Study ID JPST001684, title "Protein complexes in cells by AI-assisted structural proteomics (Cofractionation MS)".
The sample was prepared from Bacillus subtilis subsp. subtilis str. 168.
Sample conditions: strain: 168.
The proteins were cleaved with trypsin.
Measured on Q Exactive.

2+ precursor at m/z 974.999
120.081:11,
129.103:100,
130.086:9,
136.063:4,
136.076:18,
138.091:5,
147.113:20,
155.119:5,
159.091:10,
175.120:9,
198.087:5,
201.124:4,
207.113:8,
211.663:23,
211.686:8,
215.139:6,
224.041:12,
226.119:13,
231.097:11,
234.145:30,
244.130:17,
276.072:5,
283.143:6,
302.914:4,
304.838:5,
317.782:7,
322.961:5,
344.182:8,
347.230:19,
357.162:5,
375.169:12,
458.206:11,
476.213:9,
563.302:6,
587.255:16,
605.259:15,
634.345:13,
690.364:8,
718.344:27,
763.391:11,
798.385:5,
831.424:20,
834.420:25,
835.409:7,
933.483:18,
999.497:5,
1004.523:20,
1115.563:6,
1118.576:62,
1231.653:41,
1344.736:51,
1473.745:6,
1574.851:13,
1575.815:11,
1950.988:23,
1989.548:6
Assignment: MN(+0.98)KTELINAVAEASELSK
Probability correct: 80%
Annotation: y(1)-H2O (129.103), y(11) (1118.576), y(13) (1344.736), y(12) (1231.653), y(2) (234.145), b(6) (718.344), y(8) (834.420), y(10) (1004.523), b(7) (831.424), y(1) (147.113), y(3) (347.230), y(9) (933.483), int(N(+0.98)K) (244.130), b(5)-H2O (587.255), b(5) (605.259), y(15) (1574.851), y(6) (634.345), b(3) (375.169), y(7) (763.391), int(TE) (231.097), b(4)-H2O (458.206), b(4) (476.213), y(1)-NH3 (130.086), int(TEL) (344.182), b(14) (1473.745), y(5) (563.302), b(10) (1115.563), b(9)-NH3 (999.497), b(3)-H2O (357.162), int(LS) (201.124)